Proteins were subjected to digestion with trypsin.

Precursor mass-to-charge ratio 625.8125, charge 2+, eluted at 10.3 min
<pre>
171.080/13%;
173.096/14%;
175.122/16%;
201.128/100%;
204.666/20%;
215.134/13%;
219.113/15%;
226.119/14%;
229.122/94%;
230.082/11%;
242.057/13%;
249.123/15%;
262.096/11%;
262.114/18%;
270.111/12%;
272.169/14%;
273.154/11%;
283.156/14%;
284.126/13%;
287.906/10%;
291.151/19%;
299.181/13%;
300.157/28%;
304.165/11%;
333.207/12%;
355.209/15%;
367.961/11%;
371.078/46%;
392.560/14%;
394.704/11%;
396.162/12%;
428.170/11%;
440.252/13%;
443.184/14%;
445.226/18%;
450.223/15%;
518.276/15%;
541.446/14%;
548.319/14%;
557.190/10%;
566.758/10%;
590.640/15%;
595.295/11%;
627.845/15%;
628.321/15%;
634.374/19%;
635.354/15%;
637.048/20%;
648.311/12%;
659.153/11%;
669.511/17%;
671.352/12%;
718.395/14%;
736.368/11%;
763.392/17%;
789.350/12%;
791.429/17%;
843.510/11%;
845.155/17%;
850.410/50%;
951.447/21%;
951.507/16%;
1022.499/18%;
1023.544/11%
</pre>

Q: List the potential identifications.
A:
#1 IDATSESTLASR [99%]

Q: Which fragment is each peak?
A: {"175.122": "y1", "201.128": "a2", "229.122": "b2", "272.169": "a3", "300.157": "b3", "634.374": "y6", "763.392": "y7", "850.410": "y8", "951.447": "y9", "1022.499": "y10"}